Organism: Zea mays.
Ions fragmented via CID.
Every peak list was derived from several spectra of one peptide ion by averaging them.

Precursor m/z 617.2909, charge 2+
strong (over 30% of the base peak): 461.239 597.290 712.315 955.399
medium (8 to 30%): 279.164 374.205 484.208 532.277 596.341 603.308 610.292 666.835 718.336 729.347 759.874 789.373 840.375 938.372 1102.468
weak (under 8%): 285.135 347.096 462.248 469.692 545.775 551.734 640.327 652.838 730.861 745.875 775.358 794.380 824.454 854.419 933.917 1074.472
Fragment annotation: 279.164 -> y2 +FI; 484.208 -> b4; 597.290 -> b5 +L; 712.315 -> b6 +D; 840.375 -> b7 +Q; 955.399 -> b8 +D; 1102.468 -> b9 +F; 551.734 -> b9^2; 938.372 -> b8-NH3; 469.692 -> b8-NH3^2; 1074.472 -> a9
Assignment: RPDDLDQDFI - 99%
Share of listed intensity explained: 51%
Bonds covered: 6 of 9
Order not shown by the fragments: R1-D4